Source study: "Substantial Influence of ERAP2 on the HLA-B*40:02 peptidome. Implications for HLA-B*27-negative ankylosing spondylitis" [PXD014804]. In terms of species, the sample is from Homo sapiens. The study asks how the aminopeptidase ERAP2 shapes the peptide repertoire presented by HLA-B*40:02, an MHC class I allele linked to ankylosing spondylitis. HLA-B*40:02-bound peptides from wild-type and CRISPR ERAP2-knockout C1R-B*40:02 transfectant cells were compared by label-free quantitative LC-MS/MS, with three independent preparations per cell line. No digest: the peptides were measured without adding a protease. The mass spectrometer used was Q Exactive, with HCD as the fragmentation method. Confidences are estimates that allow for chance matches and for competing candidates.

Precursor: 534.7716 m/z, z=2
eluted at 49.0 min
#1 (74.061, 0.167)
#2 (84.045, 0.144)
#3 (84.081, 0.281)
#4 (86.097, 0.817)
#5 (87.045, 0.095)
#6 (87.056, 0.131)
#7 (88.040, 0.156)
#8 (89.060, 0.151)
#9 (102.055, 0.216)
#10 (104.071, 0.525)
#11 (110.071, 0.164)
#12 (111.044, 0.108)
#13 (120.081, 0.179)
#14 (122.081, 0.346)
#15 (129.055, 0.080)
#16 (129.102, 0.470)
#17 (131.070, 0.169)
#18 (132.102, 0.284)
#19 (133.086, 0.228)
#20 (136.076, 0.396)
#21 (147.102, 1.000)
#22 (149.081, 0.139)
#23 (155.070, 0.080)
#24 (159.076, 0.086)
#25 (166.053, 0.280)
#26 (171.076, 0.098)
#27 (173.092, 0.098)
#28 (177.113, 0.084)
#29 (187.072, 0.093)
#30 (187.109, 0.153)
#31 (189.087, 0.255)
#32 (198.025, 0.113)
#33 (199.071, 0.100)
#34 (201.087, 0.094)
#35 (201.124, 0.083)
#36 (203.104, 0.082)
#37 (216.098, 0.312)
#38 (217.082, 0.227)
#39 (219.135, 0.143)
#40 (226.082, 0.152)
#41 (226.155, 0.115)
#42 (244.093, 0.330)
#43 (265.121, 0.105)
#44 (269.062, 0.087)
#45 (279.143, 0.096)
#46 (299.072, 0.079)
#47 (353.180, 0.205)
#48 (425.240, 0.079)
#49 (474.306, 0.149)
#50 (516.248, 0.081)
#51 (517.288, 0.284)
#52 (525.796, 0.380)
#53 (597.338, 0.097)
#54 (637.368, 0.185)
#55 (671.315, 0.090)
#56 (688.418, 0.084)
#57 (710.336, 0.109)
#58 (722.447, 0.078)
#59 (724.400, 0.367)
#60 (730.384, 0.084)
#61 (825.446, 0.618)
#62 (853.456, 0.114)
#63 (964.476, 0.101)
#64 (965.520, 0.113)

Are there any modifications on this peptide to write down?
No, there is none to report.

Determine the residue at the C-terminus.
Leucine or isoleucine, written L/I.

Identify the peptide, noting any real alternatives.
- NETSYSRVL	99%

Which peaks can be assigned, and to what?
74.061	imm(T)
84.045	imm(E-H2O)
86.097	imm(L/I)
87.056	a1+
102.055	imm(E)
132.102	y1+
136.076	imm(Y)
216.098	a2+
226.082	b2-H2O+
244.093	b2+
474.306	y4+
637.368	y5+
724.400	y6+
825.446	y7+

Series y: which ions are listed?
y1, y4, y5, y6 and y7.

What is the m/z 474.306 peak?
What appears at m/z 474.306 is y4+, namely the last 4 residues (SRVL), charge 1+.

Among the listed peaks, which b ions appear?
b2.

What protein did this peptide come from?
DDB1- and CUL4-associated factor 12 (DCAF12, Q5T6F0), residues 59 to 67.